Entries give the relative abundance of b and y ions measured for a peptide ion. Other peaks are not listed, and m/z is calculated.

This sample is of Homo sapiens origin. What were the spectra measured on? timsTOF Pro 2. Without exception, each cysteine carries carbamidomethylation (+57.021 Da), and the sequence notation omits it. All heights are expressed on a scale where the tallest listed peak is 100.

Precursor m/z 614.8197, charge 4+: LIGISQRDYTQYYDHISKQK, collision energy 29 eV
284.197 : 66 "b3"
490.298 : 84 "y4"
591.301 : 100 "y9(2+)"
603.382 : 8 "y5"
638.338 : 7 "b11(2+)"
705.854 : 77 "y11(2+)"
740.441 : 47 "y6"
787.386 : 58 "y12(2+)"
855.468 : 49 "y7"
1018.532 : 55 "y8"

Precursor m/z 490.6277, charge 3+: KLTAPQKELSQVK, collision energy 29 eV
343.234 : 72 "b3"
374.240 : 60 "y3"
414.271 : 44 "b4"
448.764 : 78 "b8(2+)"
461.272 : 55 "y4"
505.306 : 82 "b9(2+)"
511.324 : 63 "b5"
528.806 : 70 "y9(2+)"
564.325 : 59 "y10(2+)"
574.356 : 62 "y5"
612.851 : 50 "b11(2+)"
614.848 : 84 "y11(2+)"
639.382 : 55 "b6"
662.385 : 51 "b12(2+)"
671.390 : 63 "y12(2+)"
703.398 : 36 "y6"
831.493 : 100 "y7"
896.520 : 46 "b8"
959.552 : 27 "y8"
1009.604 : 34 "b9"
1056.605 : 75 "y9"

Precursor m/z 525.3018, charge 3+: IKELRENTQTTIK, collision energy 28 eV
242.186 : 2 "b2"
260.197 : 2 "y2"
346.203 : 2 "y6(2+)"
361.245 : 2 "y3"
371.229 : 4 "b3"
385.232 : 2 "b6(2+)"
442.253 : 2 "b7(2+)"
462.292 : 4 "y4"
484.313 : 1 "b4"
492.777 : 4 "b8(2+)"
545.796 : 6 "y9(2+)"
556.807 : 4 "b9(2+)"
590.351 : 4 "y5"
602.338 : 26 "y10(2+)"
607.330 : 11 "b10(2+)"
640.414 : 1 "b5"
657.854 : 9 "b11(2+)"
666.859 : 100 "y11(2+)"
691.398 : 3 "y6"
714.396 : 2 "b12(2+)"
730.907 : 12 "y12(2+)"
769.457 : 2 "b6"
805.441 : 3 "y7"
883.500 : 2 "b7"
934.484 : 3 "y8"
984.547 : 2 "b8"
1090.585 : 2 "y9"
1112.606 : 1 "b9"
1203.669 : 1 "y10"
1213.654 : 1 "b10"
1314.701 : 3 "b11"
1332.712 : 1 "y11"

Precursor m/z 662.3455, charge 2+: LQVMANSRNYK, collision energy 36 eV
242.150 : 34 "b2"
341.218 : 38 "b3"
424.219 : 23 "y3"
543.296 : 21 "b5"
580.320 : 15 "y4"
657.339 : 11 "b6"
667.352 : 14 "y5"
781.395 : 25 "y6"
852.432 : 100 "y7"
983.473 : 29 "y8"
1014.515 : 22 "b9"
1082.541 : 22 "y9"
1210.600 : 11 "y10"

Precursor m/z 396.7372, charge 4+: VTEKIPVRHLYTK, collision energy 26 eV
248.160 : 28 "y2"
331.187 : 11 "y5(2+)"
384.237 : 6 "b7(2+)"
409.238 : 13 "y6(2+)"
411.224 : 12 "y3"
458.261 : 11 "b4"
458.772 : 14 "y7(2+)"
462.287 : 24 "b8(2+)"
507.298 : 100 "y8(2+)"
524.308 : 13 "y4"
563.840 : 36 "y9(2+)"
571.345 : 5 "b5"
587.359 : 16 "b10(2+)"
627.888 : 6 "y10(2+)"
661.367 : 13 "y5"
692.409 : 2 "y11(2+)"
767.466 : 6 "b7"
817.468 : 12 "y6"
916.536 : 18 "y7"
923.567 : 10 "b8"
1013.589 : 50 "y8"
1060.626 : 7 "b9"
1126.673 : 13 "y9"
1254.768 : 6 "y10"